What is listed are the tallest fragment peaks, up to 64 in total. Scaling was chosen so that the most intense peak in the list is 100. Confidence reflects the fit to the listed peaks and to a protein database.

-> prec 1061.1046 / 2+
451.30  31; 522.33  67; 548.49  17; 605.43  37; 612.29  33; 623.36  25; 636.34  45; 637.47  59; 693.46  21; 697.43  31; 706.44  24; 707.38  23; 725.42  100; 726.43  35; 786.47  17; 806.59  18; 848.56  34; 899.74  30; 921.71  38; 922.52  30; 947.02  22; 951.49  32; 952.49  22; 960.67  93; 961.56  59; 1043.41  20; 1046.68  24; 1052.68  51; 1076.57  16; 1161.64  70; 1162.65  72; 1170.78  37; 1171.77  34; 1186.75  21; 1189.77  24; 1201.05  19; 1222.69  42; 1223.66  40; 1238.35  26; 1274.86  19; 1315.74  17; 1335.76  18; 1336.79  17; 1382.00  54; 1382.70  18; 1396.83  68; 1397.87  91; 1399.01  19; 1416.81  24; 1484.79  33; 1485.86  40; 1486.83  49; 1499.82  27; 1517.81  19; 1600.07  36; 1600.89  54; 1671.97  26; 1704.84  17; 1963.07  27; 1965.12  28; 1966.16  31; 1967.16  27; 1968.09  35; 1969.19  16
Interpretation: (+304.21)-QLFLETADLYATK(+304.21) (prob. 0.90)
PTMs: a TMTpro tag on the N-terminus and a TMTpro tag on K13; Molecular formula: C86[13C]14H159N17[15N]4O28; Monoisotopic mass: 2120.2015 Da; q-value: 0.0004; Source protein: Golgi pH regulator A (GPR89A, B7ZAQ6); Residues: 260-272; Species: Homo sapiens; Neutral mass: 2120.195 Da
Peak assignments:
m/z 451.30: y1
m/z 623.36: y3
m/z 786.47: y4
m/z 899.74: y5
m/z 1186.75: y8
m/z 1315.74: y9
m/z 693.46: b3
m/z 806.59: b4
m/z 1222.69: b8
m/z 1335.76: b9
m/z 1671.97: y12-NH3
m/z 1223.66: b8 iso1
m/z 1336.79: b9 iso1

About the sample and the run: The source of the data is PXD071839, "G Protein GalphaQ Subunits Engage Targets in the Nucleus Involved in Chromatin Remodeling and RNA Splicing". The sample derives from Homo sapiens. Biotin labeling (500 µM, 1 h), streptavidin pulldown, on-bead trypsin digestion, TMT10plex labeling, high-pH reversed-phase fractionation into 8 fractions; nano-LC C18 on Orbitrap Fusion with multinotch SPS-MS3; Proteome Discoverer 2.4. Experimental condition: strain: HEK293A; material: cells; extract: streptavidin pulldown of biotinylated proteins; multiplexed conditions: Galphaq(Q209L)-TurboID, Galphaq(wild type)-TurboID, TurboID-CaaX control. Cleavage enzyme: trypsin. Fragmentation: CID; instrument: Orbitrap Fusion. Low-resolution MS/MS; allow 0.5 m/z on fragment masses.